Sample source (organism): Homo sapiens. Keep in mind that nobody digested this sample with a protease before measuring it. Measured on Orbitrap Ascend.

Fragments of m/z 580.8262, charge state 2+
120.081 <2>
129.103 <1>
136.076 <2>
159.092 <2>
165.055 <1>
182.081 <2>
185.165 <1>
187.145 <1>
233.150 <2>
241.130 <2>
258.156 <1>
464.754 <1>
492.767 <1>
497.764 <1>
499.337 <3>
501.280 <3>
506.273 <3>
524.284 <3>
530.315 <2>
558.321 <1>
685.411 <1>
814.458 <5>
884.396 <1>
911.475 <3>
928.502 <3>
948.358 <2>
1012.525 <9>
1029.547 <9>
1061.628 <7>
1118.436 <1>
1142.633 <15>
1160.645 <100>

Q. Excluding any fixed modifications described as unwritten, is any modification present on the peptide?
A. No, there is none to report.

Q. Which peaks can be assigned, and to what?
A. 233.150 y2, 258.156 b2, 499.337 b4, 685.411 b5, 814.458 b6, 928.502 b7, 464.754 b7^2, 1029.547 b8, 241.130 b2-NH3, 911.475 b7-NH3, 1012.525 b8-NH3, 506.273 b8-H2O^2, 1160.645 prec, 159.092 immonium W

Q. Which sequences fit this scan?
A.
* TRLKWENTL, probability 99%

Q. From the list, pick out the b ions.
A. b2, b4, b5, b6, b7 and b8.

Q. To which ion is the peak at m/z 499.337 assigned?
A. m/z 499.337 is identified as b4, representing the first 4 residues (TRLK), charge 1+.

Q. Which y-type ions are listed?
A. y2.

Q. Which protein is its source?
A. Nostrin (NOSTRIN, Q8IVI9), residues 197 to 205.